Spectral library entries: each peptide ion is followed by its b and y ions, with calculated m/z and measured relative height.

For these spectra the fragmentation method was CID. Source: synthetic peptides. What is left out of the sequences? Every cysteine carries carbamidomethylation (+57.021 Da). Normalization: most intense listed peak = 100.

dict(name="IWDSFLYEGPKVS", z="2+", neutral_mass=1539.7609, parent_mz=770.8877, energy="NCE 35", mass_to_charge=[300.1707, 333.2133, 390.2003, 415.1976, 430.2660, 487.2875, 502.2296, 520.2766, 563.7926, 616.3301, 621.3060, 649.2980, 668.8323, 714.3457, 718.3665, 762.3821, 779.3934, 892.4775, 925.4454, 1039.5459, 1054.4880, 1111.5095, 1126.5779, 1208.5623, 1241.6049, 1336.6572, 1427.6842, 1435.7256], height=[18, 2, 1, 12, 9, 34, 5, 1, 1, 29, 4, 15, 10, 11, 100, 26, 33, 35, 20, 14, 25, 10, 20, 1, 62, 22, 3, 1], assignment=["b2", "y3", "y7^2", "b3", "y4", "y5", "b4", "y9^2", "y10^2", "y6", "y11^2", "b5", "b11^2", "y12^2", "b12^2", "b6", "y7", "y8", "b7", "y9", "b8", "b9", "y10", "b10", "y11", "b11", "y12", "b12"])

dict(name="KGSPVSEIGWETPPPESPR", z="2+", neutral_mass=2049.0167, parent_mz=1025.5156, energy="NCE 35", mass_to_charge=[359.2037, 370.2085, 428.2322, 469.2769, 488.2463, 505.2511, 521.2719, 556.3090, 585.2991, 598.2908, 636.3170, 682.3519, 683.3435, 685.3515, 733.3698, 779.4046, 791.3808, 798.4356, 846.4174, 855.4570, 880.4523, 889.4414, 938.4598, 961.4681, 1009.4949, 1041.5364, 1170.5790, 1195.5742, 1252.5957, 1271.6266, 1365.6797, 1368.6794, 1465.7322, 1494.7223, 1562.7849, 1581.7544, 1680.8228, 1691.8275, 1777.8755, 1778.8595, 1864.9076, 1875.9124, 1921.9291], height=[7, 1, 1, 3, 1, 1, 1, 2, 6, 1, 1, 15, 5, 8, 1, 100, 1, 13, 1, 6, 37, 4, 1, 6, 22, 5, 16, 15, 49, 34, 18, 5, 2, 4, 1, 10, 1, 6, 4, 7, 1, 1, 1], assignment=["y3", "b4", "b9^2", "b5", "y4", "y9^2", "b10^2", "b6", "y5", "y10^2", "b12^2", "y6", "y12^2", "b7", "b14^2", "y7", "y14^2", "b8", "b16^2", "b9", "y8", "y16^2", "b18^2", "y18^2", "y9", "b10", "b11", "y10", "y11", "b12", "y12", "b13", "b14", "y13", "b15", "y14", "y15", "b16", "y16", "b17", "y17", "b18", "y18"])

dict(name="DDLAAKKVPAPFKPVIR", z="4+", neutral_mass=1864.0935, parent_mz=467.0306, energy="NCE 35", mass_to_charge=[144.6051, 175.1190, 194.1394, 204.8112, 231.0612, 242.6657, 248.1413, 253.8340, 281.1641, 286.1850, 288.2030, 313.5150, 337.1941, 342.2149, 344.1452, 369.5450, 371.7083, 375.2377, 380.2474, 387.2714, 415.1823, 418.5678, 421.2425, 428.7738, 461.2661, 484.3134, 484.3242, 486.2195, 493.6170, 505.2875, 507.9924, 512.8187, 526.6398, 545.6871, 562.3530, 564.3345, 612.4191, 614.3144, 626.4005, 627.3481, 690.4479, 691.3956, 725.9665, 742.4094, 759.4875, 761.4850, 789.4561, 818.0270, 841.4778, 856.5403, 927.5775, 938.5306, 1009.5677, 1024.6302, 1253.6888], height=[1, 12, 1, 1, 6, 17, 1, 1, 11, 4, 7, 3, 2, 29, 4, 14, 6, 25, 5, 10, 11, 8, 29, 87, 100, 40, 40, 4, 5, 5, 48, 83, 6, 19, 22, 4, 11, 4, 9, 13, 1, 12, 2, 5, 3, 1, 1, 1, 6, 4, 1, 1, 1, 1, 1], assignment=["y2^2", "y1", "y3^2", "y5^3", "b2", "y4^2", "b7^3", "y6^3", "b8^3", "y7^3", "y2", "b9^3", "b10^3", "y9^3", "b3", "b11^3", "b7^2", "y10^3", "y6^2", "y3", "b4", "b12^3", "b8^2", "y7^2", "b13^3", "y13^3", "y4", "b5", "b14^3", "b10^2", "y14^3", "y9^2", "b15^3", "y15^3", "y10^2", "b16^3", "y5", "b6", "y11^2", "b12^2", "y12^2", "b13^2", "y13^2", "b7", "y6", "y14^2", "b15^2", "y15^2", "b8", "y7", "y8", "b9", "b10", "y9", "b12"])

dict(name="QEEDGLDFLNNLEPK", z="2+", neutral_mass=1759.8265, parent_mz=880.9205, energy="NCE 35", mass_to_charge=[244.1656, 258.1085, 373.2082, 387.1510, 414.2347, 486.2922, 487.7689, 502.1780, 545.2824, 559.1995, 600.3351, 630.3351, 672.2835, 687.8486, 714.3781, 752.3699, 787.3104, 816.8912, 827.4622, 934.3788, 974.5306, 1047.4629, 1089.5575, 1161.5059, 1202.6416, 1259.6631, 1275.5488, 1374.6899, 1388.6328, 1503.7325, 1517.6754, 1614.7281, 1632.7751], height=[1, 2, 12, 5, 1, 8, 1, 5, 1, 2, 21, 2, 12, 5, 67, 15, 20, 3, 54, 9, 69, 12, 100, 6, 10, 34, 4, 15, 14, 17, 37, 1, 1], assignment=["y2", "b2", "y3", "b3", "y7^2", "y4", "y8^2", "b4", "y9^2", "b5", "y5", "y11^2", "b6", "y12^2", "y6", "y13^2", "b7", "y14^2", "y7", "b8", "y8", "b9", "y9", "b10", "y10", "y11", "b11", "y12", "b12", "y13", "b13", "b14", "y14"])

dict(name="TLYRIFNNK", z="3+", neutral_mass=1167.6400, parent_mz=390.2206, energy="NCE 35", mass_to_charge=[131.0815, 147.1128, 188.1030, 215.1390, 261.1557, 261.6372, 267.6554, 318.1792, 324.1974, 375.1987, 378.2024, 396.2298, 397.7316, 454.7531, 477.7614, 511.7745, 522.2671, 534.3035, 635.3511, 647.3875, 791.4523, 794.4559, 908.4988], height=[1, 1, 7, 31, 1, 1, 1, 1, 1, 4, 2, 3, 1, 1, 100, 1, 2, 35, 1, 1, 1, 1, 1], assignment=["y2^2", "y1", "y3^2", "b2", "y2", "y4^2", "b4^2", "y5^2", "b5^2", "y3", "b3", "y6^2", "b6^2", "b7^2", "y7^2", "b8^2", "y4", "b4", "y5", "b5", "y6", "b6", "b7"])

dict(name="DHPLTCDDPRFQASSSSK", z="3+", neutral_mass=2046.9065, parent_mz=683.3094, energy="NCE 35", mass_to_charge=[232.1186, 234.1448, 248.1241, 253.0931, 321.1768, 350.1459, 408.2089, 420.1713, 421.2061, 463.2299, 477.6847, 495.2409, 499.2567, 547.7831, 564.2776, 566.2780, 604.2617, 605.2966, 662.8101, 724.3083, 742.8254, 777.3437, 793.3492, 839.3352, 841.4050, 849.8912, 864.3757, 954.3622, 997.5061, 1094.5588, 1209.5858, 1484.6434, 1585.6912], height=[1, 1, 1, 4, 1, 1, 1, 1, 1, 1, 1, 1, 1, 100, 1, 1, 1, 1, 1, 1, 1, 1, 1, 1, 1, 1, 1, 23, 1, 2, 1, 1, 1], assignment=["b4^2", "y2", "y5^2", "b2", "y3", "b3", "y4", "b7^2", "y8^2", "b4", "b8^2", "y5", "y9^2", "y10^2", "b5", "y6", "b10^2", "y11^2", "y12^2", "b6", "y13^2", "b13^2", "y14^2", "b7", "y8", "y15^2", "b15^2", "b8", "y9", "y10", "y11", "y13", "y14"])

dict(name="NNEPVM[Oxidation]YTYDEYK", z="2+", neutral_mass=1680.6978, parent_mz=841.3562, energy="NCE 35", mass_to_charge=[310.1761, 358.1357, 439.2187, 455.1885, 491.2137, 554.2457, 554.2569, 564.7313, 614.2656, 662.7919, 701.2923, 717.3090, 727.3132, 784.3347, 818.3567, 864.3557, 965.4033, 981.4200, 1128.4554, 1128.4667, 1227.5238, 1243.4935, 1324.5765, 1372.5361, 1453.6191, 1535.5995, 1567.6621], height=[5, 21, 4, 3, 1, 11, 11, 1, 1, 31, 4, 12, 12, 7, 17, 5, 3, 19, 17, 17, 3, 4, 100, 3, 10, 2, 1], assignment=["y2", "b3", "y3", "b4", "y7^2", "y4", "b5", "y8^2", "y9^2", "y10^2", "b6", "y5", "y11^2", "y12^2", "y6", "b7", "b8", "y7", "y8", "b9", "y9", "b10", "y10", "b11", "y11", "b12", "y12"])